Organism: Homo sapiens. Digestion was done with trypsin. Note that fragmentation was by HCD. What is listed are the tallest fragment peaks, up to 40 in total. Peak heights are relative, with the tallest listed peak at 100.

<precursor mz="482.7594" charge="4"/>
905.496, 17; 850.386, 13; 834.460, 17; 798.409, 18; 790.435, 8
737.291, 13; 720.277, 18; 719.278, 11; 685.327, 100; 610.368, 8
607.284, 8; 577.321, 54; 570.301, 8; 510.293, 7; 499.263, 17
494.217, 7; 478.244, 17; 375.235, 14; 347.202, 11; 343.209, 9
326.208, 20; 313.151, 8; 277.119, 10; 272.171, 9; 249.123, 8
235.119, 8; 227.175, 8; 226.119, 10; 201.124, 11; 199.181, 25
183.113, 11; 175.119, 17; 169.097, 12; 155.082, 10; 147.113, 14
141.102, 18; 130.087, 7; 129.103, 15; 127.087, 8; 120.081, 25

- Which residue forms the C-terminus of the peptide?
  The residue is arginine (R).

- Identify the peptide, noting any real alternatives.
  RQVDADLQPAGSLPHAPR
Estimated confidence: 99%
Other possibilities: none

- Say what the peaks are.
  {"141.102": "internal PA-CO", "169.097": "internal PA", "175.119": "y1", "183.113": "internal SL-H2O", "201.124": "internal SL", "226.119": "internal QP", "235.119": "internal PH", "272.171": "y2", "313.151": "internal PAGS", "343.209": "y3", "499.263": "b4", "570.301": "b5", "577.321": "y5", "685.327": "b6", "798.409": "b7", "834.460": "y8", "905.496": "y9"}

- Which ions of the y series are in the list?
  y1, y2, y3, y5, y8 and y9.